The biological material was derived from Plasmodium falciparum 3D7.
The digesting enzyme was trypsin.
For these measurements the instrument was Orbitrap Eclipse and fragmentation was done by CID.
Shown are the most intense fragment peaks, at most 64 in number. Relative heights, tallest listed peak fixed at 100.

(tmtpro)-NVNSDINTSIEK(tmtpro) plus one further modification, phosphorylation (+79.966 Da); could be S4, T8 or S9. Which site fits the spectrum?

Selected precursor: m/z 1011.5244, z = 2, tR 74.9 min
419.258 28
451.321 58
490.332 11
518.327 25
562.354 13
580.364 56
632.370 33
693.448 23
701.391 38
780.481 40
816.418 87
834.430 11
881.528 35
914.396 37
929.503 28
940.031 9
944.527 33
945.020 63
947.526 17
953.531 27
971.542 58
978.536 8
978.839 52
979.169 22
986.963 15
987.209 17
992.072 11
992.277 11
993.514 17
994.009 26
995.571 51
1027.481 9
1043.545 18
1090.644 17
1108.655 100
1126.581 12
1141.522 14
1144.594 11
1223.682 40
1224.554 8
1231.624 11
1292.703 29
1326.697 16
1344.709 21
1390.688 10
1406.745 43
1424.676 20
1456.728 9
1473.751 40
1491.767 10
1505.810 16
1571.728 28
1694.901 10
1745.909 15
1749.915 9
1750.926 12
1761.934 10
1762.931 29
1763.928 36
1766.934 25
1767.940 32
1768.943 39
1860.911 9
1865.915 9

The residue carrying it is S4: (tmtpro)-NVNS(ph)DINTSIEK(tmtpro). Checked against y6 at 995.571, y7 at 1108.655 and y8 at 1223.682: S4 fits, no fit for T8. With the modification on S4 there is a fit to y4 at 780.481, y6 at 995.571 and y7 at 1108.655; with it on S9 there is not.

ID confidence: high
Matched peaks: 419.258 -> b1, 451.321 -> y1, 490.332 -> a2, 518.327 -> b2, 562.354 -> y2-H2O, 580.364 -> y2, 632.370 -> b3, 693.448 -> y3, 701.391 -> b4-H3PO4, 780.481 -> y4, 816.418 -> b5-H3PO4, 881.528 -> y5, 914.396 -> b5, 929.503 -> b6-H3PO4, 978.536 -> y6-NH3, 995.571 -> y6, 1027.481 -> b6, 1043.545 -> b7-H3PO4, 1090.644 -> y7-H2O, 1108.655 -> y7, 1141.522 -> b7, 1144.594 -> b8-H3PO4, 1223.682 -> y8, 1224.554 -> b8-H2O, 1231.624 -> b9-H3PO4, 1292.703 -> y9-H3PO4, 1344.709 -> b10-H3PO4, 1390.688 -> y9, 1406.745 -> y10-H3PO4, 1424.676 -> b10-H2O, 1473.751 -> b11-H3PO4, 1505.810 -> y11-H3PO4, 1571.728 -> b11